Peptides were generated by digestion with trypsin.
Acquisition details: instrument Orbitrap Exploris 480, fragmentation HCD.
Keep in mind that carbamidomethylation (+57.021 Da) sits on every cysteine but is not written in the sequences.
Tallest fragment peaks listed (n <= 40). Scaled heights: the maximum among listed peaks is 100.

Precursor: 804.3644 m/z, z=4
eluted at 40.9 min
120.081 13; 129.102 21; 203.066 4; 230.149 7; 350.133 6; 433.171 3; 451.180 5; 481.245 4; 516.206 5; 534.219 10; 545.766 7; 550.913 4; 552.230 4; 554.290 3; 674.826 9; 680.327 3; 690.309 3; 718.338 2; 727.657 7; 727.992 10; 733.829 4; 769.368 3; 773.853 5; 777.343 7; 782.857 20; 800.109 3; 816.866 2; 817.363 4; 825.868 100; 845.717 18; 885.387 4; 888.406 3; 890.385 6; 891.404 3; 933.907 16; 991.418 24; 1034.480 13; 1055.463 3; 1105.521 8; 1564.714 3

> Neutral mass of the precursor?
3213.428 Da, found by subtracting 1.00728 from the m/z and multiplying the difference by 4.

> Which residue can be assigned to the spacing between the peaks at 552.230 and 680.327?
It works out to 128.097, which fits lysine (K) (residue mass 128.095).

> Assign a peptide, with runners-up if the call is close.
SDFTTKPAADAKDSEPSSSSDEAGSSSRPSGR (0.99)

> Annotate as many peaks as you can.
120.08 -> Imm-F; 203.07 -> b2; 230.15 -> internal TK; 350.13 -> b3; 433.17 -> b4-H2O; 451.18 -> b4; 481.25 -> y10^2; 534.22 -> b5-H2O; 545.77 -> y11^2; 550.91 -> y17^3; 552.23 -> b5; 554.29 -> internal PAADAK; 674.83 -> b13^2; 680.33 -> b6; 690.31 -> y14^2; 718.34 -> b14^2; 727.66 -> y22^3; 727.99 -> y22^3+i; 733.83 -> y15^2; 773.85 -> b15-H2O^2; 777.34 -> y16^2; 782.86 -> b15^2; 800.11 -> precursor-NH3^4; 816.87 -> y17-H2O^2; 817.36 -> y17-NH3^2; 825.87 -> y17^2; 845.72 -> y26^3; 888.41 -> y27^3; 890.39 -> y18^2; 933.91 -> y19^2; 991.42 -> y20^2; 1034.48 -> b10; 1055.46 -> y21^2; 1105.52 -> b11; 1564.71 -> b15

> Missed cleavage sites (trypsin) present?
After K12; 1 in total.

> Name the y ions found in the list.
y10, y11, y14, y15, y16, y17, y18, y19, y20, y21, y22, y26 and y27.

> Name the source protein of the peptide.
Hemolysin-like protein (RL0392, Q1MMB9, Rhizobium johnstonii), residues 2 to 33 (other genes whose proteins hold it: 12).

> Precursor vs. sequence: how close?
The calculated value is m/z 804.3646, and the resulting error is -0.3 ppm.